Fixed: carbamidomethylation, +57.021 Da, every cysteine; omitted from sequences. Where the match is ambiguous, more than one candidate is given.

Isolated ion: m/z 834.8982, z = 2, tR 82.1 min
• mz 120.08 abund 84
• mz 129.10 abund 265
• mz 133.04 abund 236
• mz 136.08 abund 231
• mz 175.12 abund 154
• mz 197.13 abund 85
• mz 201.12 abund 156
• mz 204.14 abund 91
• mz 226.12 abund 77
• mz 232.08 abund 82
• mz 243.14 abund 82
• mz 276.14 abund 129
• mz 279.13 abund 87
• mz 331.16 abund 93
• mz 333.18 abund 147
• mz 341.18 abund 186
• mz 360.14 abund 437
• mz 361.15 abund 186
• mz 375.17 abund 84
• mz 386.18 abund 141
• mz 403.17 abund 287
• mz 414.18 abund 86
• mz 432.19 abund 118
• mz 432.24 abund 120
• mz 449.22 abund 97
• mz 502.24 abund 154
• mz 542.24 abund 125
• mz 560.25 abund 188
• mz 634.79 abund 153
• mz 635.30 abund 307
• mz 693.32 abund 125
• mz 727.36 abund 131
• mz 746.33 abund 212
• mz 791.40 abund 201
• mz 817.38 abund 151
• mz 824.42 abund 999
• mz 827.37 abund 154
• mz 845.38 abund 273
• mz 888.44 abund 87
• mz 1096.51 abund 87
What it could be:
  SPGYQGSPAPPGPSQEI | weak, 60%
Observed mass: 1667.782 Da
Ion assignments: [(824.42, "y8"), (845.38, "b9"), (136.08, "Imm-Y"), (827.37, "b9-H2O"), (817.38, "a9"), (727.36, "y7"), (1096.51, "b12"), (243.14, "y2-H2O")]

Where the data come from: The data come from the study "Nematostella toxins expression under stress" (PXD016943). Species: Nematostella vectensis. Sample conditions: material: whole polyps (3 females pooled); strain: North Carolina population; treatment: control (20 °C, normal conditions). Enzyme used for proteolysis: trypsin. Tandem mass spectra were obtained on Q Exactive by means of HCD fragmentation.